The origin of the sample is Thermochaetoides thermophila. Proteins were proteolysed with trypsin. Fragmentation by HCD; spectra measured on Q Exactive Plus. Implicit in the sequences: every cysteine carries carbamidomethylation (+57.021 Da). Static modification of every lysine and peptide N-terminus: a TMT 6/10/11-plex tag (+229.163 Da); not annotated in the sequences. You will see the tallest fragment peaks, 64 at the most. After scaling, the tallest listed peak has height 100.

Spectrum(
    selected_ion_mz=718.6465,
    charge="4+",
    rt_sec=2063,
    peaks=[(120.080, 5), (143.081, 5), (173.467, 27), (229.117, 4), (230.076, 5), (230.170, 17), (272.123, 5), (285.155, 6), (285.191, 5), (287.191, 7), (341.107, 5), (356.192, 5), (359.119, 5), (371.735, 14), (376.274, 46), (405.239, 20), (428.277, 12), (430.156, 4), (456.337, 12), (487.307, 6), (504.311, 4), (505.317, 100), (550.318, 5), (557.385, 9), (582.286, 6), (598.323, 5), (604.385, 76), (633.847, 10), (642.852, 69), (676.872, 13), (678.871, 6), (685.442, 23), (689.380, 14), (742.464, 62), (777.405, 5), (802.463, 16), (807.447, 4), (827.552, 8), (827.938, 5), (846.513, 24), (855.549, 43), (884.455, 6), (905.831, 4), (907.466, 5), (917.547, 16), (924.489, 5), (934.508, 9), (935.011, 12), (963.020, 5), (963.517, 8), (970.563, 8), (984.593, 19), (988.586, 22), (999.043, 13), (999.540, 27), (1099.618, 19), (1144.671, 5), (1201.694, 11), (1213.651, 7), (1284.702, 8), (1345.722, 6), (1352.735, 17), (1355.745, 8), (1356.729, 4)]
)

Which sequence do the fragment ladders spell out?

The neutral mass calculated from the precursor m/z 718.6465 and charge 4+ is 2870.557 Da.

Reading the y ions from the C-terminus, with water plus a proton (19.018) as the start:
y1 376.274: +357.256 = K(+229.16)
y2 505.317: +129.043 = E
y3 604.385: +99.068 = V
y5 846.513: +242.128 = tentatively E + L/I, order unknown
y6 917.547: +71.034 = A
y7 988.586: +71.039 = A
y ion 1144.671: +156.085 = tentatively R, or G + V, order unknown
y ion 1201.694: +57.023 = G
MH+ exceeds the last y ion by 1669.87, corresponding to residues not identified by this step

Series: b; read from: N-terminus; start: a proton (1.007):
b2 456.337: +455.330 = a gap consistent with L/I + L/I, after taking off the terminal +229.16
b3 557.385: +101.048 = T
b4 685.442: +128.057 = Q
b5 742.464: +57.022 = G
b6 855.549: +113.085 = L/I
b7 984.593: +129.044 = E
b8 1099.618: +115.025 = D
b9 1213.651: +114.033 = N
b10 1284.702: +71.051 = A
b11 1355.745: +71.043 = A

From b 1355.745, y 1201.694 and the neutral mass: 315.13 = tentatively E + W, order unknown

The steps fix (455.330 Da)TQGLEDNAA(315.13 Da)G(156.085 Da)AA(242.128 Da)VEK, where a mass stands for residues that they leave open. L is written for L/I.

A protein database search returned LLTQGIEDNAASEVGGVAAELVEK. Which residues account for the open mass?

455.330 = [+229.1629]-LL (calculated 455.331)
315.13 = SEV (calculated 315.143)
156.085 = GV (calculated 156.090)
242.128 = EL (calculated 242.127)
The peptide's calculated mass is 2870.564 Da.

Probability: 99%
Ion assignments: [(143.081, "AA internal"), (229.117, "EV internal"), (230.076, "DN internal"), (230.170, "cleaved tag"), (272.123, "AAE internal"), (285.155, "GGVA internal"), (341.107, "EDN-H2O internal"), (359.119, "EDN internal"), (376.274, "y1"), (430.156, "EDNA internal"), (456.337, "b2"), (487.307, "y2-H2O"), (505.317, "y2"), (557.385, "b3"), (604.385, "y3"), (685.442, "b4"), (742.464, "b5"), (827.552, "a6"), (846.513, "y5"), (855.549, "b6"), (917.547, "y6"), (984.593, "b7"), (988.586, "y7"), (1099.618, "b8"), (1144.671, "y9"), (1201.694, "y10"), (1213.651, "b9"), (1284.702, "b10"), (1355.745, "b11")]